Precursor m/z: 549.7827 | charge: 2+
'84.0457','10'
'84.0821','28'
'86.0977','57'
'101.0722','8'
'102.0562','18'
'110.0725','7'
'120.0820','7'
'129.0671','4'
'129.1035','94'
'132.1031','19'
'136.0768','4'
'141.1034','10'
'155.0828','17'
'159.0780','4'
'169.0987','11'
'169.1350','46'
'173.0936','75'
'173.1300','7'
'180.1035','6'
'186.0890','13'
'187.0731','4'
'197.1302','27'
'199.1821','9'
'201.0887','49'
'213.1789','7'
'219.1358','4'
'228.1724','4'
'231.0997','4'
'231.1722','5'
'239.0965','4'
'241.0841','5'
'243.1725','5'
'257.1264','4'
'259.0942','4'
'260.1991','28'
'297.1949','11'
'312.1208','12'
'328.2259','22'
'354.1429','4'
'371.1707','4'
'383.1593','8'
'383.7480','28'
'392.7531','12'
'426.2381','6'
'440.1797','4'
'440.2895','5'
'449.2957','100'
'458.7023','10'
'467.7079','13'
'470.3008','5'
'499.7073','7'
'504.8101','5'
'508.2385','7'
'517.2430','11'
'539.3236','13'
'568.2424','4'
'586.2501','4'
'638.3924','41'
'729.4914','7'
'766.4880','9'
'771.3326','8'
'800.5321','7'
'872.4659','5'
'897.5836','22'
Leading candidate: EEAAGQGQPVL - confident
Molecular formula: C46H75N13O18; Calculated monoisotopic mass: 1097.5353 Da; Backbone bonds with an ion: 5 of 10; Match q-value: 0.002; Protein: MAP kinase-interacting serine/threonine-protein kinase 2 (MKNK2, Q9HBH9); Protein positions: 416-426; Taxon: Homo sapiens; Precursor neutral mass: 1097.551 Da; Order not fixed by the main ion series: A3-Q6, G7-Q8
Annotated peaks:
'84.0457','10' (immonium E-H2O)
'84.0821','28' (?)
'86.0977','57' (immonium L/I)
'101.0722','8' (immonium Q)
'102.0562','18' (a(1))
'110.0725','7' (?)
'120.0820','7' (?)
'129.0671','4' (?)
'129.1035','94' (?)
'132.1031','19' (y(1))
'136.0768','4' (?)
'141.1034','10' (?)
'155.0828','17' (?)
'159.0780','4' (?)
'169.0987','11' (?)
'169.1350','46' (?)
'173.0936','75' (?)
'173.1300','7' (?)
'180.1035','6' (?)
'186.0890','13' (?)
'187.0731','4' (?)
'197.1302','27' (?)
'199.1821','9' (?)
'201.0887','49' (?)
'213.1789','7' (?)
'219.1358','4' (?)
'228.1724','4' (?)
'231.0997','4' (a(2))
'231.1722','5' (y(2))
'239.0965','4' (?)
'241.0841','5' (b(2)-H2O)
'243.1725','5' (?)
'257.1264','4' (?)
'259.0942','4' (b(2))
'260.1991','28' (?)
'297.1949','11' (?)
'312.1208','12' (b(3)-H2O)
'328.2259','22' (y(3))
'354.1429','4' (?)
'371.1707','4' (?)
'383.1593','8' (b(4)-H2O)
'383.7480','28' (?)
'392.7531','12' (?)
'426.2381','6' (?)
'440.1797','4' (b(5)-H2O)
'440.2895','5' (?)
'449.2957','100' (?)
'458.7023','10' (?)
'467.7079','13' (?)
'470.3008','5' (?)
'499.7073','7' (?)
'504.8101','5' (?)
'508.2385','7' (?)
'517.2430','11' (?)
'539.3236','13' (?)
'568.2424','4' (b(6)-H2O)
'586.2501','4' (b(6))
'638.3924','41' (?)
'729.4914','7' (?)
'766.4880','9' (?)
'771.3326','8' (b(8))
'800.5321','7' (?)
'872.4659','5' (?)
'897.5836','22' (?)

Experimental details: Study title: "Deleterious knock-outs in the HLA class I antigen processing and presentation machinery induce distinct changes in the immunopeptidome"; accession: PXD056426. Sample origin: Homo sapiens. Experimental condition: strain: HAP1; material: cultured cells; extract: HLA class I immunopeptides (W6/32 immunoprecipitation). These are peptides measured without any protease digest. MS2 spectra: HCD, acquired on Q Exactive HF.